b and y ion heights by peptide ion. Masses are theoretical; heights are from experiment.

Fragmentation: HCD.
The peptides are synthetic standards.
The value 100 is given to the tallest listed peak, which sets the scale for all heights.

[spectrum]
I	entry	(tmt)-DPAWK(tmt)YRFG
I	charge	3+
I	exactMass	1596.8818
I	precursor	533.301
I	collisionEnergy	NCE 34
m/z	Rel. Int.	label
223.108	6	y2
345.197	100	b1
379.209	2	y3
442.250	4	b2
450.269	3	y5^2
513.287	11	b3
528.816	29	b5^2
542.272	3	y4
543.308	3	y6^2
578.827	2	y7^2
610.347	7	b6^2
627.353	98	y8^2
699.366	1	b4

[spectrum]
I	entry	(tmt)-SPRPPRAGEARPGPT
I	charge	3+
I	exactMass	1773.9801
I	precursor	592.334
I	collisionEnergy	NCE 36
m/z	Rel. Int.	label
217.118	69	y2
274.140	16	y3
285.682	20	b3^2
317.202	58	b1
371.193	67	y4
460.785	39	b6^2
524.814	12	b8^2
570.356	25	b3
589.336	88	b9^2
598.331	100	y6
603.323	76	y12^2
624.854	12	b10^2
681.373	9	y13^2
702.905	21	b11^2
729.900	41	y14^2
784.395	19	y8
855.432	47	y9
1205.639	9	y12

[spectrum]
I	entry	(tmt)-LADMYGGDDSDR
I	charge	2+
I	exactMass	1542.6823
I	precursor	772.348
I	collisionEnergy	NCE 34
m/z	Rel. Int.	label
175.119	80	y1
290.146	4	y2
343.254	39	b1
377.178	86	y3
414.291	22	b2
492.205	58	y4
529.318	100	b3
607.232	3	y5
660.359	32	b4
664.253	2	y6
721.275	13	y7
823.422	25	b5
880.444	12	b6
884.338	13	y8
937.465	6	b7
1015.379	50	y9
1052.492	27	b8
1130.406	11	y10
1167.519	33	b9
1201.443	26	y11
1254.551	3	b10
1369.578	25	b11

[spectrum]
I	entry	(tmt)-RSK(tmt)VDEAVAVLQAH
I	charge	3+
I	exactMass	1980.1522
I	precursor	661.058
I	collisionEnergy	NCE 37
m/z	Rel. Int.	label
156.077	98	y1
227.114	34	y2
355.172	4	y3
386.271	3	b1
468.257	3	y4
522.832	40	b5^2
587.353	11	b6^2
622.872	19	b7^2
672.406	31	b8^2
707.925	100	b9^2
757.459	72	b10^2
814.001	26	b11^2
878.030	23	b12^2
913.549	9	b13^2
1414.842	3	b9
1513.910	2	b10

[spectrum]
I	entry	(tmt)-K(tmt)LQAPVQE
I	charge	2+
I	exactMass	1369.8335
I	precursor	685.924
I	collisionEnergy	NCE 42
m/z	Rel. Int.	label
148.060	3	y1
276.119	13	y2
375.187	3	y3
450.308	100	b4^2
472.240	7	y4
498.834	38	b5^2
543.277	1	y5
548.368	23	b6^2
587.428	34	b1
612.397	7	b7^2
700.512	18	b2
828.571	42	b3
899.608	24	b4
996.661	3	b5
1095.729	3	b6

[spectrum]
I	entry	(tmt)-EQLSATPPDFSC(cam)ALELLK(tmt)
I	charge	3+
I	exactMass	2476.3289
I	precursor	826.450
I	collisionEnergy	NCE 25
m/z	Rel. Int.	label
376.276	66	y1
487.271	2	b2
489.360	55	y2
600.355	3	b3
602.444	27	y3
687.387	4	b4
731.486	27	y4
758.425	16	b5
809.939	35	y12^2
844.570	11	y5
859.472	100	b6
860.463	30	y13^2
915.608	6	y6
1075.638	3	y7
1162.670	3	y8
1168.605	5	b9
1315.673	7	b10
1402.705	6	b11
1521.818	3	y11

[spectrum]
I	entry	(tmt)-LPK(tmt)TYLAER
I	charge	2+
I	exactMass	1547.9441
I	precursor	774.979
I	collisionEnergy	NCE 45
m/z	Rel. Int.	label
175.119	100	y1
304.162	9	y2
343.254	79	b1
375.199	12	y3
440.307	5	b2
449.810	9	b4^2
488.283	12	y4
531.342	15	b5^2
587.884	6	b6^2
603.856	10	y8^2
623.402	3	b7^2
651.346	14	y5
752.394	12	y6
797.565	4	b3
898.613	4	b4
1061.676	5	b5
1109.652	3	y7
1174.760	2	b6
1206.704	39	y8

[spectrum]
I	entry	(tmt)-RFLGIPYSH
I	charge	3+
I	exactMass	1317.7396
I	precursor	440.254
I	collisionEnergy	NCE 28
m/z	Rel. Int.	label
156.077	100	y1
243.109	11	y2
252.116	2	y4^2
352.226	3	b4^2
386.271	1	b1
406.172	1	y3
408.768	17	b5^2
457.295	27	b6^2
503.225	7	y4
538.826	33	b7^2
582.342	42	b8^2
703.445	3	b4
816.529	15	b5
1076.645	1	b7

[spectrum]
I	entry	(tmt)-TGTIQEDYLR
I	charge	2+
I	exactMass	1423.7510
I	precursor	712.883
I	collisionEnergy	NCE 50
m/z	Rel. Int.	label
175.119	100	y1
288.203	11	y2
331.218	14	b1
388.239	16	b2
451.266	31	y3
489.287	48	b3
566.293	4	y4
602.371	12	b4
695.336	1	y5
730.430	6	b5
859.472	2	b6
974.499	4	b7

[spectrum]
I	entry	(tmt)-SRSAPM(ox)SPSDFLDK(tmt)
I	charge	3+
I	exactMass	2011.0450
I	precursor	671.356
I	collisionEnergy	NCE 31
m/z	Rel. Int.	label
237.155	4	b2^2
280.671	8	b3^2
302.697	5	y3^2
316.190	11	b4^2
317.202	1	b1
364.716	4	b5^2
376.276	84	y1
438.234	15	b6^2
473.303	2	b2
481.750	23	b7^2
491.303	65	y2
525.787	27	y7^2
530.276	3	b8^2
569.303	6	y8^2
573.792	9	b9^2
604.387	49	y3
631.306	100	b10^2
691.347	8	y10^2
704.840	23	b11^2
726.866	2	y11^2
751.455	76	y4
761.382	15	b12^2
818.896	41	b13^2
866.482	19	y5
875.461	5	b6
953.514	19	y6
962.493	11	b7
1050.567	37	y7
1137.599	10	y8
1146.578	2	b9
1261.604	4	b10
1381.687	2	y10
1408.673	1	b11

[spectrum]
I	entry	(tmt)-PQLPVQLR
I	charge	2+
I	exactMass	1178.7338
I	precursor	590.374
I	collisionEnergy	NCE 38
m/z	Rel. Int.	label
175.119	68	y1
288.203	9	y2
416.262	5	y3
455.282	56	b2
568.366	100	b3
612.383	50	y5
665.418	6	b4
725.467	16	y6
764.487	45	b5
853.525	12	y7
892.545	40	b6
1005.629	18	b7